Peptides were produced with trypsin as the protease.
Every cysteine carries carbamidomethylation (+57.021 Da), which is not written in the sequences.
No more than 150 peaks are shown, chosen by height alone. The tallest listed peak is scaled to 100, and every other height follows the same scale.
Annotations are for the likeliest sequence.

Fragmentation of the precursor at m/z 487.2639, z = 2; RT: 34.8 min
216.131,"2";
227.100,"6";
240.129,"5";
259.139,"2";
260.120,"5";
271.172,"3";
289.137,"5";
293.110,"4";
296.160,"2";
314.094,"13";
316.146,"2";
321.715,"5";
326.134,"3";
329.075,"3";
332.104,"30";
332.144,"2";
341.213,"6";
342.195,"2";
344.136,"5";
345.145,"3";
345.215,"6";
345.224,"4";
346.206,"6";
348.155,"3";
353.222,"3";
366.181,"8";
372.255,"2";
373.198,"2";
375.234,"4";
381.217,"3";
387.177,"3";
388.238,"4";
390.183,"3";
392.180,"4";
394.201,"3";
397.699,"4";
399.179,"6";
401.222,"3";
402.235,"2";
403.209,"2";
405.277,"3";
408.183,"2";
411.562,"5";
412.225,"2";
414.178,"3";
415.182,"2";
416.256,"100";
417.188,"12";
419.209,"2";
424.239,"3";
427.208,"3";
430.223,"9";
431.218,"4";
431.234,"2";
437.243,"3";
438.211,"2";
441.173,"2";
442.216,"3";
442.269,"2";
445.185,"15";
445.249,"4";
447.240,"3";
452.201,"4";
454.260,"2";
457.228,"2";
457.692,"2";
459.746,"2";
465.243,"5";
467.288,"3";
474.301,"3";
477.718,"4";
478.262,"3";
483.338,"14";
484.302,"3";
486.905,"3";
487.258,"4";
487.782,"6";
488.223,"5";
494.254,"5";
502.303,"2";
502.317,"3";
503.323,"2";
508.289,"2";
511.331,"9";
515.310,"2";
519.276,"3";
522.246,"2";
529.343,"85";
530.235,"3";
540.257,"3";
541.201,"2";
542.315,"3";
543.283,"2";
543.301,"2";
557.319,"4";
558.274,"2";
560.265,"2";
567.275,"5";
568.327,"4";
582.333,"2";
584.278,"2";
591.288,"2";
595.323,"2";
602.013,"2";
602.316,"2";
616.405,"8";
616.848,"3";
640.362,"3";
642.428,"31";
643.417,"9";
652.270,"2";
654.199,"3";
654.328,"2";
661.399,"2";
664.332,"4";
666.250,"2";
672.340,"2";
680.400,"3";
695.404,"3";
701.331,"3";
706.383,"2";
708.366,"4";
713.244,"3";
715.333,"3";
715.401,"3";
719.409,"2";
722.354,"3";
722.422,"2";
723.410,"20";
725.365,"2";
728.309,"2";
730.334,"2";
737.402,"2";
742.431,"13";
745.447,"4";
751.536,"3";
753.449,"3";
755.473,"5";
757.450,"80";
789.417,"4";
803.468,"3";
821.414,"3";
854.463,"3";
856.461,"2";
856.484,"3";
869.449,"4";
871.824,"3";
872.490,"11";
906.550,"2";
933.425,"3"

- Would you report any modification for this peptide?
  None to report.

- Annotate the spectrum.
  416.256 y4, 529.343 y5, 757.450 y7, 642.428 y6, 332.104 b3, 445.185 b4, 314.094 b3-H2O, 872.490 y8, 321.715 y6^2, 345.224 y3, 540.257 b5-H2O, 854.463 y8-H2O, 478.262 precursor-H2O^2, 271.172 y2-NH3, 558.274 b5, 457.228 internal-DDLI

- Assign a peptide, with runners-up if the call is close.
  TDDLIAGIR - 0.99

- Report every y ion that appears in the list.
  y3, y4, y5, y6, y7 and y8.

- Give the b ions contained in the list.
  b3, b4 and b5.